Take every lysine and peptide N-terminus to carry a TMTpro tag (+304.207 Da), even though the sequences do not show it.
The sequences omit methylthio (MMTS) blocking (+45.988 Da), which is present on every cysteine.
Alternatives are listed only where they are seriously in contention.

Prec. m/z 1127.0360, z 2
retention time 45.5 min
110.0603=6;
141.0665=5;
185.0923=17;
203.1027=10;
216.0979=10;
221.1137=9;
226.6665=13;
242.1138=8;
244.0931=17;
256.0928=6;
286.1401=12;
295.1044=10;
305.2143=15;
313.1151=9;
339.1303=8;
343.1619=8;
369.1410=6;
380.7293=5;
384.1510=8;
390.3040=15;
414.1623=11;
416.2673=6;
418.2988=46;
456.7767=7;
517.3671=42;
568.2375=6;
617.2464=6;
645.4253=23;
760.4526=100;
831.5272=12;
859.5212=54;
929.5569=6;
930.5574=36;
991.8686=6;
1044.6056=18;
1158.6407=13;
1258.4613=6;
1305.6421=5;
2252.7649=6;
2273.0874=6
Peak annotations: 221.11 = y2+, 418.30 = b1+, 517.37 = b2+, 645.43 = b3+, 760.45 = b4+, 859.52 = b5+, 930.56 = b6+, 1044.61 = b7+, 1158.64 = b8+, 203.10 = y2-H2O+, 390.30 = a1+, 831.53 = a5+, 216.10 = internal NT, 244.09 = internal QD, 286.14 = internal DVA, 343.16 = internal VQD, 305.21 = intact tag
Putative peptide: LVQDVANNTNEEAGDGTTT (0.99)
Formula: C85[13C]7H150N24[15N]2O39 | Intensity explained: 72% | Bonds covered: 9 of 18 | Protein: 60 kDa heat shock protein, mitochondrial (HSPD1, P10809) | Observed mass: 2252.057 Da | Cleavage: one end was not made by the enzyme | Residues the ladder does not order: T9-T17

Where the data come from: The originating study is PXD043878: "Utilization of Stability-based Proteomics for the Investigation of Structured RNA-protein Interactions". The biological source of the sample is Homo sapiens. Sample details: strain: LNCaP; material: nuclear lysate. Protein digestion was performed with trypsin. Which instrument and fragmentation? Orbitrap Exploris 480 and HCD.